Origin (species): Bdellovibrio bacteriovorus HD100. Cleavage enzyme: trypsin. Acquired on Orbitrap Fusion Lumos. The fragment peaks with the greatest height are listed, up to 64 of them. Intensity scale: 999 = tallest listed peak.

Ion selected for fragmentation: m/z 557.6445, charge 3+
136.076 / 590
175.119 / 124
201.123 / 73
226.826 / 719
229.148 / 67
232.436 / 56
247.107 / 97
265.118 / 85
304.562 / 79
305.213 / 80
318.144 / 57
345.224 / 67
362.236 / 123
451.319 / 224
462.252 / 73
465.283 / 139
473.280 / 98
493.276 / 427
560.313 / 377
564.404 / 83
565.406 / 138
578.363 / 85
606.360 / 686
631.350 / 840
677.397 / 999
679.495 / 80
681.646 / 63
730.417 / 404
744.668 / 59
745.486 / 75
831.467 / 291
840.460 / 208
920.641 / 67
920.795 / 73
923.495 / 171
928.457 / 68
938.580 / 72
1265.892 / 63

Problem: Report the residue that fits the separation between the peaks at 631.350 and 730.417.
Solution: They sit 99.067 apart, and that matches valine (V) (residue mass 99.068).

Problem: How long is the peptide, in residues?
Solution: Length: 13 residues.

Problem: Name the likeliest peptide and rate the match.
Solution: (tmtpro)-GMLAYTVASQGLR
Certainty: firm, 99%

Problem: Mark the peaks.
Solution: y1 at 175.119, y3 at 345.224, y4 at 473.280, y5 at 560.313, y6 at 631.350, y7 at 730.417, y8 at 831.467, b1 at 362.236, b2 at 493.276, b3 at 606.360, b4 at 677.397, b5 at 840.460, b6-H2O at 923.495, a2 at 465.283, a3 at 578.363, int TV at 201.123, int YT-H2O at 247.107, int YT at 265.118, immonium Y at 136.076, tag ion at 305.213

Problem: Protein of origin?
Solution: Putative pyruvate, phosphate dikinase regulatory protein (Bd1093, Q6MNY2), residues 63 to 75.